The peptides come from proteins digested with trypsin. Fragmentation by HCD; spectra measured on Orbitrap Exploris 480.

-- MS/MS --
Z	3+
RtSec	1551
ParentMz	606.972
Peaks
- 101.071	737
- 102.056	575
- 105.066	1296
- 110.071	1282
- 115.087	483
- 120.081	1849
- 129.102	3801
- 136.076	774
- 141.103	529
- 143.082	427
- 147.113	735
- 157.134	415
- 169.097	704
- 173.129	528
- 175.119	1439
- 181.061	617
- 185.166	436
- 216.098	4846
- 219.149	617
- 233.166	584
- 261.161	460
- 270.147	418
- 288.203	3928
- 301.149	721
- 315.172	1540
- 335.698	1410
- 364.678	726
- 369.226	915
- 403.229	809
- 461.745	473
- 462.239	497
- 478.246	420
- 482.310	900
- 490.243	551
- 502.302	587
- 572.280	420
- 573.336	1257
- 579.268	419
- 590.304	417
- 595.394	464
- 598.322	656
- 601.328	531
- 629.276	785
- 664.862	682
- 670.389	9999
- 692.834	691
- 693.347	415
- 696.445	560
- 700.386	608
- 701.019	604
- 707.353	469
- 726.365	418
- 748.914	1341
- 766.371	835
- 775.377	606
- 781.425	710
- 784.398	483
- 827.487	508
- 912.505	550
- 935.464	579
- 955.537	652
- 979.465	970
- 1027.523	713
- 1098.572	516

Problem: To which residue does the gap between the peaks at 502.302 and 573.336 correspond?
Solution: The gap amounts to 71.034; the matching residue is alanine (A) at residue mass 71.037.

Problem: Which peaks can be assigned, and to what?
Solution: y1+ (175.12), y2+ (288.20), y3+ (403.23), y4+ (502.30), y5+ (573.34), y6+ (670.39), y6++ (335.70), y8+ (912.51), y9+ (1027.52), y10+ (1098.57), b2+ (216.10), b3+ (315.17), b4+ (462.24), y7-NH3+ (781.43), b8-NH3+ (775.38), AA-CO internal (115.09), PA-CO internal (141.10), AA internal (143.08), PA internal (169.10), imm Q (101.07), imm F (120.08)

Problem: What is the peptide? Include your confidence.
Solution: SQVFSTAADNQPAVDIR (very high, 99%)